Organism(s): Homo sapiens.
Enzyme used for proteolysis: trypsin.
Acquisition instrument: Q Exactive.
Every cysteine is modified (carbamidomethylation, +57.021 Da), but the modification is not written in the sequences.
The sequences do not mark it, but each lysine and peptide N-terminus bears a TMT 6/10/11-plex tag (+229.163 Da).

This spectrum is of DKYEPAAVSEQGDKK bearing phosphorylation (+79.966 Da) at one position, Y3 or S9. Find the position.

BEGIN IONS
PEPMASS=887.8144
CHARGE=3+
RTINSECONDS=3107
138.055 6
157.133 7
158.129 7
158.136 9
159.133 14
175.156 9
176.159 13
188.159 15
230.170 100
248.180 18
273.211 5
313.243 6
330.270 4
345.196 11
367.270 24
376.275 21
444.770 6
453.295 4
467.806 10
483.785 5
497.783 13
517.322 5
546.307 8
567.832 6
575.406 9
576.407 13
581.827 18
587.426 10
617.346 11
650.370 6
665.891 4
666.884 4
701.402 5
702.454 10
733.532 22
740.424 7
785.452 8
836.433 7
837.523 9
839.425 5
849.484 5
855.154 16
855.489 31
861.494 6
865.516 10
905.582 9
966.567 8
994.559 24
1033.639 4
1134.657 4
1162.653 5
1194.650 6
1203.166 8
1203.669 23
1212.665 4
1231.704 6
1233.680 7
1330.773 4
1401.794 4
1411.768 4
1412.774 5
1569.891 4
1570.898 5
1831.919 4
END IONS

Supporting ion data: b4++ at 497.783, b6++ at 581.827 and b4 at 994.559. Fit: S9, not Y3. The site is S9, and the peptide is written DKYEPAAVS[+79.9663]EQGDKK.

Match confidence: 99%
Fragment assignments: 376.275 -> y1, 733.532 -> y2, 367.270 -> y2++, 905.582 -> y4, 453.295 -> y4++, 1033.639 -> y5, 517.322 -> y5++, 345.196 -> b1, 702.454 -> b2, 865.516 -> b3, 994.559 -> b4, 497.783 -> b4++, 546.307 -> b5++, 1162.653 -> b6, 581.827 -> b6++, 1233.680 -> b7, 617.346 -> b7++, 666.884 -> b8++, 1231.704 -> y7-H3PO4, 1330.773 -> y8-H3PO4, 665.891 -> y8-H3PO4++, 1569.891 -> y11-H3PO4, 785.452 -> y11-H3PO4++, 837.523 -> a3, 966.567 -> a4, 1134.657 -> a6, 855.154 -> precursor-H3PO4+++, 650.370 -> int(KYE), 230.170 -> tag ion, 855.489 -> precursor-H3PO4+++ M+1, 1570.898 -> y11-H3PO4 M+1